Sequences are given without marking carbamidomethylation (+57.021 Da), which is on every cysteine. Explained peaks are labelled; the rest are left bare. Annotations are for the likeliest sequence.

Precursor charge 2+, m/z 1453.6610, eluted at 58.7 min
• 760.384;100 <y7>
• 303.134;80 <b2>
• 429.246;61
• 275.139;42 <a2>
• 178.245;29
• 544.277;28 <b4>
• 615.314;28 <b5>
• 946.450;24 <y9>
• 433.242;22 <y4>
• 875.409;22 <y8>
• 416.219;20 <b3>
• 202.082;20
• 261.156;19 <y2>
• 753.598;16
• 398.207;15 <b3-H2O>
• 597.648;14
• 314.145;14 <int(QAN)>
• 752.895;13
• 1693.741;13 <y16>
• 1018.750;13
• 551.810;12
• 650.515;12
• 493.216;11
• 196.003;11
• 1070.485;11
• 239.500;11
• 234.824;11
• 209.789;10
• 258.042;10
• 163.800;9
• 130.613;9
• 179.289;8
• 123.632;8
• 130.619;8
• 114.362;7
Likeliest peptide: (+26.02)-EFIQANYTGYDGDAEFLADPTEATNK
Confidence: 40%
Neutral mass: 2905.307 Da

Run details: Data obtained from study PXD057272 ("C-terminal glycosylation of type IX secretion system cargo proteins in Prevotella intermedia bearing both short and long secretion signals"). Sample from Prevotella intermedia ATCC 25611 = DSM 20706. Conditions of this sample: strain: ATCC 25611; medium: brain-heart infusion and tryptic soy broth with hemin, vitamin K and cysteine; time: 24 h growth. The proteins were cleaved with trypsin. MS used: Orbitrap Fusion Lumos.